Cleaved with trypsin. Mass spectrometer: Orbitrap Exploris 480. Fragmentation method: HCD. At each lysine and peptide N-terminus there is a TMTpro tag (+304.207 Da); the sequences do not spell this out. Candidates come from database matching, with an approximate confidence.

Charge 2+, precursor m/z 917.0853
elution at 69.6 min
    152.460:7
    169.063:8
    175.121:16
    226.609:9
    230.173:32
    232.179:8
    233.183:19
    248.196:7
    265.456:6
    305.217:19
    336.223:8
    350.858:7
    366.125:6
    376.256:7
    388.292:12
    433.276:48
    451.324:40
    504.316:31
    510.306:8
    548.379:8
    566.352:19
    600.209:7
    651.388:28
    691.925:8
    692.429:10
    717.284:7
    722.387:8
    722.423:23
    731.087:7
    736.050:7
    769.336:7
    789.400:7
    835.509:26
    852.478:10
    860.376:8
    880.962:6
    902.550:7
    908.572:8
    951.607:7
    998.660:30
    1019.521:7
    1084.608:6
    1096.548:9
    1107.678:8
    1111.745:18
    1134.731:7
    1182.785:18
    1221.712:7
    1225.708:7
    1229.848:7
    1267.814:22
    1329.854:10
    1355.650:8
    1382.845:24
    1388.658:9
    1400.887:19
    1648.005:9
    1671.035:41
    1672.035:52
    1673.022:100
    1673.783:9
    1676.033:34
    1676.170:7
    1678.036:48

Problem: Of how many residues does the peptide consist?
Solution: Residue count: 8.

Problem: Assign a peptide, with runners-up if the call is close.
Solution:
  QAFALKDK: 99%

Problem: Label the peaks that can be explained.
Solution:
m/z 305.217: whole tag
m/z 433.276: b(1)
m/z 451.324: y(1)
m/z 504.316: b(2)
m/z 566.352: y(2)
m/z 651.388: b(3)
m/z 691.925: b(7)++
m/z 692.429: y(7)-NH3++
m/z 722.423: b(4)
m/z 835.509: b(5)
m/z 908.572: precursor-NH3++
m/z 998.660: y(3)
m/z 1111.745: y(4)
m/z 1182.785: y(5)
m/z 1267.814: b(6)
m/z 1329.854: y(6)
m/z 1382.845: b(7)
m/z 1400.887: y(7)